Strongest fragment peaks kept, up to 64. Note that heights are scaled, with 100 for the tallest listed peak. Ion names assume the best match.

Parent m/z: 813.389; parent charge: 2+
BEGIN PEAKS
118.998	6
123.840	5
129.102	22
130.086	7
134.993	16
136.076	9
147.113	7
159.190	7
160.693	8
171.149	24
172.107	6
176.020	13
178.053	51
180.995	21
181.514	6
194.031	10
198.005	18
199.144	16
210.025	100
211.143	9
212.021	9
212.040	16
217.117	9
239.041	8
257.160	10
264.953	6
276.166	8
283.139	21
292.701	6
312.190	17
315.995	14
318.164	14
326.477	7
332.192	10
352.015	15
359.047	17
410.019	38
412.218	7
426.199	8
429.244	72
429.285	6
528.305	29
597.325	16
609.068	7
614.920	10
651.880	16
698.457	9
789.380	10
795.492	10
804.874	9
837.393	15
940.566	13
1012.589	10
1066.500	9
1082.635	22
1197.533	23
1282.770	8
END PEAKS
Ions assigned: 147.113: y1 +K | 332.192: y3 +GQ | 429.244: y4 +P | 837.393: y7 +NYM | 789.380: b7 | 1066.500: b9 +NY | 1197.533: b10 +M | 129.102: y1-H2O | 130.086: y1-NH3 | 257.160: y2-H2O | 412.218: y4-NH3 | 426.199: b4-H2O | 804.874: parent-NH3 2+ | 283.139: internal PGQ | 136.076: imm Y
Likeliest peptide: KGEEMTINYMPGQK
Assignment confidence: probable
Modifications: none; Elemental formula: C69H112N18O23S2; Calculated mass: 1624.7589 Da; Intensity explained: 27%; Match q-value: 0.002; Precursor neutral mass: 1624.763 Da

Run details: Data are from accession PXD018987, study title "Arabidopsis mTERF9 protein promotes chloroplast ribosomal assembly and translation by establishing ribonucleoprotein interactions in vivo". The sample under study is from Arabidopsis thaliana. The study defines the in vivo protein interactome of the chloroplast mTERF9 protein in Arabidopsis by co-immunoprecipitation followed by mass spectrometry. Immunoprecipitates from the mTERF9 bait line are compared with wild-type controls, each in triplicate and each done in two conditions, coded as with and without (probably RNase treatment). Cleavage enzyme: trypsin. Data acquired on Q Exactive.